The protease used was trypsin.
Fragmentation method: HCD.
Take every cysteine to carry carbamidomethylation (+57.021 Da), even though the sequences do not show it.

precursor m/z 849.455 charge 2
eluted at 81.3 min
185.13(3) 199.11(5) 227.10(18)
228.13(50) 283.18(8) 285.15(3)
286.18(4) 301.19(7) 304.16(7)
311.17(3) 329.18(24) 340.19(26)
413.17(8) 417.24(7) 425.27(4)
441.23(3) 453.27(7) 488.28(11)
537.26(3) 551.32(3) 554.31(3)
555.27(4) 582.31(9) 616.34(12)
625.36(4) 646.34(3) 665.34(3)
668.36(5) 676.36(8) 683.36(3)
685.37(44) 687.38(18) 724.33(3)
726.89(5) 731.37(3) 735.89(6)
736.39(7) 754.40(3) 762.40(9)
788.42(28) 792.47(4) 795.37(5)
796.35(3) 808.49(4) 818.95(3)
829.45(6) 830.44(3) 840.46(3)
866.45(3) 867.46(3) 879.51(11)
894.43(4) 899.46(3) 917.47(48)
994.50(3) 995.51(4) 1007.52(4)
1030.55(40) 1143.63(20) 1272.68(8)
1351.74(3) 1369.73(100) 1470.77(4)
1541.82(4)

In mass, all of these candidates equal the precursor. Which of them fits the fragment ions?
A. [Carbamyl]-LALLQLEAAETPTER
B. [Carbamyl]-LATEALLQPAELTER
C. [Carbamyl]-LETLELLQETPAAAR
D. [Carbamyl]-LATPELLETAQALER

The peptide is [Carbamyl]-LATPELLETAQALER (D).

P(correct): 0.99
Annotation:
185.13: internal AL
199.11: internal TP
227.10: internal PE
228.13: b2
301.19: a3
304.16: y2
311.17: b3-H2O
329.18: b3
340.19: internal PEL
417.24: y3
441.23: internal TPEL
453.27: internal PELL
488.28: y4
537.26: b5-H2O
555.27: b5
582.31: internal PELLE
616.34: y5
668.36: b6
676.36: y12-H2O²⁺
683.36: internal PELLET
685.37: y12²⁺
687.38: y6
726.89: y13-H2O²⁺
735.89: y13²⁺
736.39: y13²⁺ isotope
762.40: y14-H2O²⁺
788.42: y7
840.46: p-H2O²⁺
899.46: y8-H2O
917.47: y8
1030.55: y9
1143.63: y10
1272.68: y11
1369.73: y12
1470.77: y13
1541.82: y14